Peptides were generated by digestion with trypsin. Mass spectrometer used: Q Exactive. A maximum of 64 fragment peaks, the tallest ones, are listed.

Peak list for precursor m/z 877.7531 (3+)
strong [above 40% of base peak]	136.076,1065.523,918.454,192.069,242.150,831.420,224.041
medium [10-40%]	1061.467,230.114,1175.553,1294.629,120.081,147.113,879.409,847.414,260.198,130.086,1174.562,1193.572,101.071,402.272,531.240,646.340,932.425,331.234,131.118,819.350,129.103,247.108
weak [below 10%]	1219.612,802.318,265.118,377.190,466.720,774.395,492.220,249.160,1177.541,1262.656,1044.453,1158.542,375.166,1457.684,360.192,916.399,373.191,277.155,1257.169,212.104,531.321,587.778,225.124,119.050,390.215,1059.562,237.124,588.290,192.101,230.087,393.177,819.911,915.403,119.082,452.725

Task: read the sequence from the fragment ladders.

From precursor m/z 877.7531 and charge 3+, the neutral mass comes to 2630.237 Da.

y ions: C-terminus first, starting mass water plus a proton (19.018):
y1 147.113: +128.095 = K
y2 260.198: +113.085 = L/I
y3 331.234: +71.036 = A
y4 402.272: +71.038 = A
y6 646.340: +244.068 = a mass that would fit D + E
y7 774.395: +128.055 = Q
y8 831.420: +57.025 = G
y9 918.454: +87.034 = S
y10 1065.523: +147.069 = F
y11 1193.572: +128.049 = Q
y12 1294.629: +101.057 = T
y13 1457.684: +163.055 = Y
What remains between the final y ion and the whole peptide (MH+)? 1173.56 = a stretch of undetermined residues

From the N-terminus, the b series, with one proton (1.007) as its origin:
b2 242.150: +241.143 = a mass that would fit L/I + Q
b3 373.191: +131.041 = M
b 819.350: +446.159 = a stretch of undetermined residues
b 932.425: +113.075 = L/I
b 1061.467: +129.042 = E
b 1174.562: +113.095 = L/I

Combined: [gap 241.143]M[gap 446.159]LELYTQFSGQ[gap 244.068]AALK. These steps give only the mass of each gap. Mass does not tell L from I, so L stands for either.

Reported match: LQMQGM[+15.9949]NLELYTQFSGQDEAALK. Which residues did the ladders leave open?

241.143 Da is LQ, whose residues add up to 241.143.
446.159 Da is QGM[+15.9949]N, whose residues add up to 446.158.
244.068 Da is DE, whose residues add up to 244.070.
The peptide's calculated mass is 2630.236 Da.

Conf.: 95%
Labelled peaks: immonium Q at 101.071, immonium F at 120.081, y1-18 at 129.103, y1-17 at 130.086, immonium Y at 136.076, y1 at 147.113, TQ-18 internal at 212.104, b2-17 at 225.124, TQ internal at 230.114, YT-28 internal at 237.124, b2 at 242.150, YT-18 internal at 247.108, LY-28 internal at 249.160, y2 at 260.198, YT internal at 265.118, LY internal at 277.155, y3 at 331.234, b3 at 373.191, YTQ-18 internal at 375.166, YTQ internal at 393.177, y4 at 402.272, y11-18(2+) at 588.290, y6 at 646.340, y7 at 774.395, b7-17 at 802.318, b7 at 819.350, y8 at 831.420, b8-17 at 915.403, y9 at 918.454, b8 at 932.425, b9-17 at 1044.453, b9 at 1061.467, y10 at 1065.523, b10 at 1174.562, y11 at 1193.572, y12 at 1294.629, y13 at 1457.684